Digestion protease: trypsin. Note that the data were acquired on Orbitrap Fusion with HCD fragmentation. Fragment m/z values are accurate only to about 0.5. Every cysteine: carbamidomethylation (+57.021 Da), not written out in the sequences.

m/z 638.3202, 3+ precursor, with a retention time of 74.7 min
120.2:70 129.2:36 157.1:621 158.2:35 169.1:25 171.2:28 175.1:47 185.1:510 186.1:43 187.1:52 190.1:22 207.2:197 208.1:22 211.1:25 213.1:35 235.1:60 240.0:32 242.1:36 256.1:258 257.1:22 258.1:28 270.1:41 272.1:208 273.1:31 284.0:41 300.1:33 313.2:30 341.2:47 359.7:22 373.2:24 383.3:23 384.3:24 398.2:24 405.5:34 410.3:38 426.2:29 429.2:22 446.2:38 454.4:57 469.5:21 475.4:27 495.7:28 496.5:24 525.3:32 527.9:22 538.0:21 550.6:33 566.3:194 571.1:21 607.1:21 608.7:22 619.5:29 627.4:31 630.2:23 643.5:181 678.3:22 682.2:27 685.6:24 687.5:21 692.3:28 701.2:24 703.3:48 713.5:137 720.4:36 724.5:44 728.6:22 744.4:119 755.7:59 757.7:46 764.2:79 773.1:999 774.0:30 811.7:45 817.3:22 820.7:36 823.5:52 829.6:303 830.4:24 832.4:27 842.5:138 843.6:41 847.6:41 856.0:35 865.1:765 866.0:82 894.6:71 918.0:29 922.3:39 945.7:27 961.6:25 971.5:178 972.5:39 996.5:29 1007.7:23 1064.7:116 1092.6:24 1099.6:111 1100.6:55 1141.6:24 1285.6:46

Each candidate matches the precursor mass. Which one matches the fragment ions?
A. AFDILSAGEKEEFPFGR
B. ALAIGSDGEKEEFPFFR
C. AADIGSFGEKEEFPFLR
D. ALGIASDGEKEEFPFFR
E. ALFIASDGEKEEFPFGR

Final answer: B, ALAIGSDGEKEEFPFFR.

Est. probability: 99%
Peak assignments:
157.1: y1-H2O or a2
175.1: y1
185.1: b2
256.1: b3
566.3: y4
643.5: y10^2+
713.5: y5
744.4: y12^2+
773.1: y13^2+
829.6: y14^2+
842.5: y6
843.6: y6 M+1
865.1: y15^2+
971.5: y7
972.5: y7 M+1
1099.6: y8
1100.6: y8 M+1